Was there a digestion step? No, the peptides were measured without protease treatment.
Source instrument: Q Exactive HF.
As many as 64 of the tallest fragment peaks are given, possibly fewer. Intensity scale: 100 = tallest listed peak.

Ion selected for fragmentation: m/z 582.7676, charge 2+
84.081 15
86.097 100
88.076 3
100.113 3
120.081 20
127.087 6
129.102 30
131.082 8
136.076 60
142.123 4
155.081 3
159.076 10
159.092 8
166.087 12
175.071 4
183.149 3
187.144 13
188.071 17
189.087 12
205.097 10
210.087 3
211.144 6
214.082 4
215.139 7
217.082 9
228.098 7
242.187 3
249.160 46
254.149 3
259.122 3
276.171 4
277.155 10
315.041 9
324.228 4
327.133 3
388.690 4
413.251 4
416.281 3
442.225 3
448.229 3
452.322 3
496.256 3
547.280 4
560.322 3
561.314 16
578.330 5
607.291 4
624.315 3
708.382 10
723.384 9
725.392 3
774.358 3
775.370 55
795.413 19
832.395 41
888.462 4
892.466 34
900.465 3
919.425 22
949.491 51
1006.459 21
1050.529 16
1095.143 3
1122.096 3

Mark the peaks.
131.082 [a2]; 159.076 [b2]; 159.092 [imm. W]; 205.097 [y1]; 228.098 [b3-H2O]; 442.225 [int(GPMR)]; 547.280 [y3]; 774.358 [b8]; 775.370 [y5]; 832.395 [y6]; 919.425 [y7]; 1006.459 [y8]

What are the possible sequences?
ASSSGPMRWW - 99%
Probably mixed in: ITGPSFIRSW/2 at m/z 582.31, with 215.139 [b2]; 448.229 [y3]; 561.314 [y4]; 708.382 [y5]; 795.413 [y6]; 892.466 [y7]; 949.491 [y8]